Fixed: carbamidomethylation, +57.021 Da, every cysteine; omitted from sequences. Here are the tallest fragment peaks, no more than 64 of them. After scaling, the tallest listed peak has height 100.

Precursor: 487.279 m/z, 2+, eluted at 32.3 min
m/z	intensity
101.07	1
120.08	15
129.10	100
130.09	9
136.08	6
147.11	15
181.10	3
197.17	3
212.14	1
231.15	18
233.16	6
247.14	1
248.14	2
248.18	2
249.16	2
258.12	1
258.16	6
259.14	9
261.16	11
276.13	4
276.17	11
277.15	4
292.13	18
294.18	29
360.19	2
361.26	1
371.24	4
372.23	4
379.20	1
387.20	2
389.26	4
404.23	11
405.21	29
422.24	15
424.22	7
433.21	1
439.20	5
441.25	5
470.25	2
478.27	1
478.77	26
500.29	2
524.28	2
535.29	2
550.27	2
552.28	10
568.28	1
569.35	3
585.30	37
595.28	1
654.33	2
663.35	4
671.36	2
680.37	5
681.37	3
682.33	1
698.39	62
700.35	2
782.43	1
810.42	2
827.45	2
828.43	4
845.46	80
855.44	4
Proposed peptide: KFLYQFK
Conf.: confident
Calculated mass: 972.5433 Da | Intensity explained: 90% | Precursor neutral mass: 972.543 Da
Peak assignments: 147.11 (y1 +K); 294.18 (y2 +F); 422.24 (y3 +Q); 585.30 (y4 +Y); 698.39 (y5 +L); 845.46 (y6 +F); 276.17 (b2 +KF); 389.26 (b3 +L); 680.37 (b5 +YQ); 827.45 (b6 +F); 129.10 (y1-H2O); 130.09 (y1-NH3); 277.15 (y2-NH3); 404.23 (y3-H2O); 405.21 (y3-NH3); 568.28 (y4-NH3); 681.37 (y5-NH3); 828.43 (y6-NH3); 258.16 (b2-H2O); 259.14 (b2-NH3); 371.24 (b3-H2O); 372.23 (b3-NH3); 535.29 (b4-NH3); 663.35 (b5-NH3); 810.42 (b6-NH3); 248.18 (a2); 361.26 (a3); 478.27 (p-H2O²⁺); 478.77 (p-NH3²⁺); 233.16 (int FL-CO); 248.14 (int QF-CO); 261.16 (int FL); 276.13 (int QF); 292.13 (int YQ); 424.22 (int FLY); 439.20 (int YQF); 552.28 (int FLYQ); 101.07 (imm. Q); 120.08 (imm. F); 136.08 (imm. Y)

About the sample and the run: Sample conditions: run type: standard. Ion dissociation was performed by HCD. No biological sample was used; the peptides were synthesised.